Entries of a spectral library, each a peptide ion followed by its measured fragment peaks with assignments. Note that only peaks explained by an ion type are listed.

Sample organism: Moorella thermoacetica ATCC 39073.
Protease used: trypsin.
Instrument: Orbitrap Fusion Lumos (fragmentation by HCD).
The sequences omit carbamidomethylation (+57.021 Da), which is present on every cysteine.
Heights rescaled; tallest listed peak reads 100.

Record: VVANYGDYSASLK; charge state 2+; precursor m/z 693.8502
1188.552  75 "y11" | 1171.536  15 "y11-NH3" | 1117.525  33 "y10" | 1100.484  9 "y10-NH3" | 1003.475  50 "y9" | 840.408  78 "y8" | 783.385  15 "y7" | 668.366  34 "y6"
547.296  6 "b5" | 505.303  21 "y5" | 418.269  15 "y4" | 349.152  8 "int(ANY)" | 347.231  11 "y3" | 336.119  6 "int(YGD)" | 285.158  8 "int(VAN)" | 270.182  10 "b3"
260.198  7 "y2" | 242.187  8 "a3" | 199.144  60 "b2" | 171.149  100 "a2" | 147.113  13 "y1" | 136.076  18 "Y immonium" | 130.086  8 "y1-NH3" | 129.103  23 "y1-H2O"
Posterior probability: 0.99

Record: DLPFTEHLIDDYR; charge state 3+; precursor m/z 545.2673
1161.553  8 "y9" | 931.466  18 "y7" | 794.404  23 "y6" | 703.341  41 "b6" | 694.330  11 "y11-H2O²⁺" | 681.320  29 "y5" | 654.817  23 "y10²⁺" | 645.816  8 "y10-H2O²⁺"
612.280  20 "int(PFTEH)" | 581.283  19 "y9²⁺" | 572.266  7 "y9-H2O²⁺" | 475.219  7 "int(PFTE)" | 469.230  29 "y11³⁺" | 466.234  12 "y7²⁺" | 453.207  11 "y3" | 338.182  80 "y2"
229.118  13 "b2" | 201.123  100 "a2" | 175.120  19 "y1" | 136.076  21 "Y immonium" | 120.081  29 "F immonium" | 110.071  10 "H immonium"
Posterior probability: 0.99